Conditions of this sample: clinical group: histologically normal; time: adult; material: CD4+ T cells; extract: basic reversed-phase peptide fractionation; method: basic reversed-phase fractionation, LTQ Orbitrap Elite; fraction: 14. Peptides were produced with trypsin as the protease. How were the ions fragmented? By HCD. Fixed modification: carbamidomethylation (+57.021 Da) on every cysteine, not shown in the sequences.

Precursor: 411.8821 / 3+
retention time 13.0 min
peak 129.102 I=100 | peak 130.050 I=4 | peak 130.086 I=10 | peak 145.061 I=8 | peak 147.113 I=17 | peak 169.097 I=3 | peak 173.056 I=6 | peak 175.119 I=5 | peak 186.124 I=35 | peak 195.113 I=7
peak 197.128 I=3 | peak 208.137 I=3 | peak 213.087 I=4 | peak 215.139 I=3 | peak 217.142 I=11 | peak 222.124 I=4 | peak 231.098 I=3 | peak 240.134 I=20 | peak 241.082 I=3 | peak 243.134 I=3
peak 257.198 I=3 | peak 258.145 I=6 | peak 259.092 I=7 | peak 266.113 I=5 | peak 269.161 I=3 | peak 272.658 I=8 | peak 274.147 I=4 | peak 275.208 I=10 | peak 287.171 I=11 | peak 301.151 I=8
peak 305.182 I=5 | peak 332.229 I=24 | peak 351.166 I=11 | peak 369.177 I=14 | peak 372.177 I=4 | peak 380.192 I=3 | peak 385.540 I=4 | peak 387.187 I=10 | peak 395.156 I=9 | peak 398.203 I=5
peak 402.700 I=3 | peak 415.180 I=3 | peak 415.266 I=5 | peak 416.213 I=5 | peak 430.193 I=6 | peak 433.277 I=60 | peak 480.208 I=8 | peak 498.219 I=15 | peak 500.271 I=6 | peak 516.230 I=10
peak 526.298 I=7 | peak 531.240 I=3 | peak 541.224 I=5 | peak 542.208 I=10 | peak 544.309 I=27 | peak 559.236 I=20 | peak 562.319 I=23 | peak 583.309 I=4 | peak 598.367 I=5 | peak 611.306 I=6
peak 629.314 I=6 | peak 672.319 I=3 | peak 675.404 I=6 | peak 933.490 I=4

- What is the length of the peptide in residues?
  The peptide has 10 residues.

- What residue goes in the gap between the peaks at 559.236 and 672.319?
  Gap of 113.083 observed, consistent with residue mass 113.084 for leucine or isoleucine (L/I).

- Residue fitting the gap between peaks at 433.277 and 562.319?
  Difference 129.042, in line with glutamate (E) (residue mass 129.043).

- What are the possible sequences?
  {"(+43.01)-EKEELETGKK": "99%"}

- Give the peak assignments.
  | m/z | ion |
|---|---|
| 147.113 | y(1) |
| 275.208 | y(2) |
| 332.229 | y(3) |
| 433.277 | y(4) |
| 217.142 | y(4)^2 |
| 562.319 | y(5) |
| 675.404 | y(6) |
| 933.490 | y(8) |
| 173.056 | b(1) |
| 301.151 | b(2) |
| 430.193 | b(3) |
| 559.236 | b(4) |
| 672.319 | b(5) |
| 129.102 | y(1)-H2O |
| 130.086 | y(1)-NH3 |
| 257.198 | y(2)-H2O |
| 415.266 | y(4)-H2O |
| 208.137 | y(4)-H2O^2 |
| 544.309 | y(5)-H2O |
| 272.658 | y(5)-H2O^2 |
| 541.224 | b(4)-H2O |
| 542.208 | b(4)-NH3 |
| 145.061 | a(1) |
| 531.240 | a(4) |
| 186.124 | internal GK |
| 213.087 | internal ET-H2O |
| 215.139 | internal EL-CO |
| 231.098 | internal ET |
| 240.134 | internal KE-H2O |
| 241.082 | internal EE-H2O |
| 243.134 | internal EL |
| 258.145 | internal KE |
| 259.092 | internal EE |
| 269.161 | internal TGK-H2O |
| 287.171 | internal TGK |
| 369.177 | internal KEE-H2O |
| 372.177 | internal EEL |
| 387.187 | internal KEE |
| 416.213 | internal ETGK |
| 500.271 | internal KEEL |